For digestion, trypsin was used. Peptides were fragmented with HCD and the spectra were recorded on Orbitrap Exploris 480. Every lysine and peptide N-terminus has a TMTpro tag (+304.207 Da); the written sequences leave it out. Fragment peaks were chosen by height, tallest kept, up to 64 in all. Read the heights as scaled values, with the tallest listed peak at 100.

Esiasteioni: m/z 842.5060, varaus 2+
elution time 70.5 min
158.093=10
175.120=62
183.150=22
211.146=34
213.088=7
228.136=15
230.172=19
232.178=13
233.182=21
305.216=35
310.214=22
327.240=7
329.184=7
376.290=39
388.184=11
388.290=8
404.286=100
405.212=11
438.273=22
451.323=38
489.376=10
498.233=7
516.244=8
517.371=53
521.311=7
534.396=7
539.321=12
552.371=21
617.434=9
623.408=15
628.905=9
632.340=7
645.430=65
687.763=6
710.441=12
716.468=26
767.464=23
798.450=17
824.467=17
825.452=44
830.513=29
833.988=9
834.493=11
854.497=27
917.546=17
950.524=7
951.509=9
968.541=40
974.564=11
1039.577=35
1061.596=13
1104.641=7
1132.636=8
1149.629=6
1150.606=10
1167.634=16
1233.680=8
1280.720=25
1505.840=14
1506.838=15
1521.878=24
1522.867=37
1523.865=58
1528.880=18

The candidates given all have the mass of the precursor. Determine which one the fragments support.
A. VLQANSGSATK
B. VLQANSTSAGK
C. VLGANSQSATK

Result: A, VLQANSGSATK.

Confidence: 0.99
Fragment annotation: 451.323 y1; 552.371 y2; 623.408 y3; 710.441 y4; 767.464 y5; 854.497 y6; 968.541 y7; 1039.577 y8; 1167.634 y9; 1280.720 y10; 404.286 b1; 517.371 b2; 645.430 b3; 716.468 b4; 830.513 b5; 917.546 b6; 974.564 b7; 1061.596 b8; 1132.636 b9; 1233.680 b10; 950.524 y7-18; 951.509 y7-17; 1149.629 y9-18; 1150.606 y9-17; 376.290 a1; 489.376 a2; 617.434 a3; 1104.641 a9; 833.988 precursor-17^2+; 305.216 intact tag; 834.493 precursor-17^2+ isotope